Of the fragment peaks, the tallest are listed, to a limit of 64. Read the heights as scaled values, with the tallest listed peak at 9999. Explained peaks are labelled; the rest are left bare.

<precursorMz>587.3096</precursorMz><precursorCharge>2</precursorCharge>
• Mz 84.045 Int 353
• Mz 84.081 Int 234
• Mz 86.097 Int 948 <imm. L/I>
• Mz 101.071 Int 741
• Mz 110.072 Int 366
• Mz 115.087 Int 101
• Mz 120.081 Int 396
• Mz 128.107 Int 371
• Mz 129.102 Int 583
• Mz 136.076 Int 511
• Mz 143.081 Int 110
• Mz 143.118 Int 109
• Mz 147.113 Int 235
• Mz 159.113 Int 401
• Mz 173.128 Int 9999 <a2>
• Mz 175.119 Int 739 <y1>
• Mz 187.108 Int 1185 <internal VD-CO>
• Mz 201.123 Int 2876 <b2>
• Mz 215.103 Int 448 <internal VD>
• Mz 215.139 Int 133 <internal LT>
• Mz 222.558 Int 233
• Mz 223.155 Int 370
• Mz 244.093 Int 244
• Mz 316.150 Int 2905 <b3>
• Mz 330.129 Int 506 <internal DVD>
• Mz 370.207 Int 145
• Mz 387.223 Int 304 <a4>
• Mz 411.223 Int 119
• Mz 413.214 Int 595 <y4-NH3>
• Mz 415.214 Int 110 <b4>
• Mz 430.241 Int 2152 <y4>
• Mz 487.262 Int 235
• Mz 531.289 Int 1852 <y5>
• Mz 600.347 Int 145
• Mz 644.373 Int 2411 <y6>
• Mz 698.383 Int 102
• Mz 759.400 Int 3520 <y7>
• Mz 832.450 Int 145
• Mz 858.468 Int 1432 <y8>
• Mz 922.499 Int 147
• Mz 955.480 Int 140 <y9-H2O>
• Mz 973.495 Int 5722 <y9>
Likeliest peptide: TVDVDLTPTGR (confidence 0.99)
Modifications: none | Calculated monoisotopic mass: 1172.6037 Da | Intensity explained: 86% | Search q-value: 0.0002 | Specificity: one end was not made by the enzyme

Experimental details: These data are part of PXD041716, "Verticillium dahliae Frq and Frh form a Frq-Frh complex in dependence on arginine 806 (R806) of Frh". Taxon: Verticillium dahliae JR2. For digestion, trypsin was used. The mass spectrometer used for acquisition was Q Exactive HF. Peaks come from MaxQuant's processed lists, in which most multiply charged fragments are given as 1+.